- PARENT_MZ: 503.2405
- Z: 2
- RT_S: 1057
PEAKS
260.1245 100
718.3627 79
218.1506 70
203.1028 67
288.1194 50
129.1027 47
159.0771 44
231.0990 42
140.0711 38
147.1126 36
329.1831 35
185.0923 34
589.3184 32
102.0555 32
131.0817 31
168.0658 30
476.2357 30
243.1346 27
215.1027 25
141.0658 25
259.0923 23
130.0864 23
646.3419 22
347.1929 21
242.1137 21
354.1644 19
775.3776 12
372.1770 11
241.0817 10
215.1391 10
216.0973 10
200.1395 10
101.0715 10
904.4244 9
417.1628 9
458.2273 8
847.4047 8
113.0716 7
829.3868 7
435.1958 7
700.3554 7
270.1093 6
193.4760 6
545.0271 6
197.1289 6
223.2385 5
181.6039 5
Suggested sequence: (+57.02)-TEELEEAK [0.80]
Ion assignments:
y1: 147.1126
y2: 218.1506
y3: 347.1929
y4: 476.2357
y5: 589.3184
y6: 718.3627
y7: 847.4047
b1: 159.0771
b2: 288.1194
b3: 417.1628
y1-H2O: 129.1027
y1-NH3: 130.0864
y2-H2O: 200.1395
y3-H2O: 329.1831
y4-H2O: 458.2273
y6-H2O: 700.3554
y7-H2O: 829.3868
b2-H2O: 270.1093
a1: 131.0817
a2: 260.1245
int. EL-CO: 215.1391
int. EE-CO: 231.0990
int. EE-H2O: 241.0817
int. EL: 243.1346
int. EE: 259.0923
int. EEL-H2O: 354.1644
int. EEL: 372.1770
imm. E: 102.0555

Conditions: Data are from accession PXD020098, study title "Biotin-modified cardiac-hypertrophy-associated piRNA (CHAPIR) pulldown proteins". The sample material stems from Mus musculus. Sample conditions: material: cardiomyocytes; treatment: biotinylated CHAPIR piRNA pull-down; time: 48 h after transfection; extract: streptavidin bead pull-down, whole gel lane. Peptides were generated by digestion with trypsin. Mass spectrometer: Q Exactive.